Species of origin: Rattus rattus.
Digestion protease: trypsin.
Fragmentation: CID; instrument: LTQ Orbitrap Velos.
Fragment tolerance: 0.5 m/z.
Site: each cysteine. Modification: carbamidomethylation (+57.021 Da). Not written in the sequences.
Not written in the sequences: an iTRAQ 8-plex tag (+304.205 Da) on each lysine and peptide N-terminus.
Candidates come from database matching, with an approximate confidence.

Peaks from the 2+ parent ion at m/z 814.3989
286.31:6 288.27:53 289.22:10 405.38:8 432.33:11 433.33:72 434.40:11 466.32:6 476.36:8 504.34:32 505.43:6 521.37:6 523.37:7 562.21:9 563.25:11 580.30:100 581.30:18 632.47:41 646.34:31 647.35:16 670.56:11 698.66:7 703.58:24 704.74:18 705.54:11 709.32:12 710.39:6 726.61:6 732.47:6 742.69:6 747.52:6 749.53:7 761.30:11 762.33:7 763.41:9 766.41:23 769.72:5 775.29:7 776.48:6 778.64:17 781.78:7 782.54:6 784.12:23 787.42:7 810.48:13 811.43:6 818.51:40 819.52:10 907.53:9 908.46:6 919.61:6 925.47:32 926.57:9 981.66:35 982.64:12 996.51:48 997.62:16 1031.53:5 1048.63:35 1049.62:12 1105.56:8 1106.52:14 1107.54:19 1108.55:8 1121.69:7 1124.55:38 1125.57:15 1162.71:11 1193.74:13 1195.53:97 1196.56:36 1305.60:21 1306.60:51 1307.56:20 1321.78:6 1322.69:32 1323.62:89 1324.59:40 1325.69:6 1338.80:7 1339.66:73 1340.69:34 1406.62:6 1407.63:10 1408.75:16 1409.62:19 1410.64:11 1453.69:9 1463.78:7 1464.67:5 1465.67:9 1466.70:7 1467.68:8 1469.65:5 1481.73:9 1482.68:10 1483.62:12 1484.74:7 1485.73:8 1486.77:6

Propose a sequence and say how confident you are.
1) QAQADTEGGYQR: secure, 99%

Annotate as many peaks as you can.
286.31 is y2-NH3, 405.38 is a1, 433.33 is b1, 434.40 is b1 13C, 466.32 is y3, 476.36 is a2, 504.34 is b2, 505.43 is b2 13C, 523.37 is y4, 563.25 is y5-NH3 or y10^2, 580.30 is y5, 581.30 is y5 13C, 632.47 is b3, 703.58 is b4, 709.32 is y6, 710.39 is y6 13C, 810.48 is y7, 811.43 is y7 13C, 818.51 is b5, 819.52 is b5 13C, 919.61 is b6, 925.47 is y8, 926.57 is y8 13C, 996.51 is y9, 997.62 is y9 13C, 1031.53 is b7-NH3, 1048.63 is b7, 1049.62 is b7 13C, 1105.56 is b8, 1106.52 is y10-H2O, 1107.54 is y10-NH3, 1108.55 is y10-NH3 13C, 1124.55 is y10, 1125.57 is y10 13C, 1162.71 is b9, 1195.53 is y11, 1196.56 is y11 13C, 1325.69 is b10, 1453.69 is b11

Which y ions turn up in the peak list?
y3, y4, y5, y6, y7, y8, y9, y10 and y11.

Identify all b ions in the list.
b1, b2, b3, b4, b5, b6, b7, b8, b9, b10 and b11.

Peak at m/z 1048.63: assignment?
m/z 1048.63 corresponds to b7, i.e. the first 7 residues (QAQADTE), charge 1+.